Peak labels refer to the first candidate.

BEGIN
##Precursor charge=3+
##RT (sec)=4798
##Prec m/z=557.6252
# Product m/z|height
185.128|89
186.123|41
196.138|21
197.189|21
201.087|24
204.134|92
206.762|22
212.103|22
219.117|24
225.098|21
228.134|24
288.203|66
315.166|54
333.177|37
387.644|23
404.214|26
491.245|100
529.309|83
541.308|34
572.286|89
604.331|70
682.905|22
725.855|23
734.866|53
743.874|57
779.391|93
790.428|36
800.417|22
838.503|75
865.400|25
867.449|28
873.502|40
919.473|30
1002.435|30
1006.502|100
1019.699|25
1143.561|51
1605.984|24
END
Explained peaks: 204.134 y2 +GK | 333.177 y3 +E | 404.214 y4 +A | 491.245 y5 +S | 604.331 y6 +I | 790.428 y8 +SV | 919.473 y9 +E | 1006.502 y10 +S | 1143.561 y11 +H | 572.286 y11++ | 743.874 y14++ +ETL | 779.391 y15++ +A | 185.128 b2 +LA | 186.123 y2-H2O | 315.166 y3-H2O | 734.866 y14-H2O++ | 201.087 int AE | 225.098 int HS
Interpretation: LAETLHSESVISAEGK, probability 0.99
Modifications: none | Precursor error: +0.9 ppm | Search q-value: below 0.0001 | Organism: Chlorobaculum tepidum | Precursor neutral mass: 1669.854 Da

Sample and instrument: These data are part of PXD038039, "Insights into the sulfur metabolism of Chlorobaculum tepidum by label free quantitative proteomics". This sample is of Chlorobaculum tepidum TLS origin. The sample: material: whole cell lysate; time: 20 hours post incubation. The proteins had been digested by trypsin. Ions fragmented via HCD.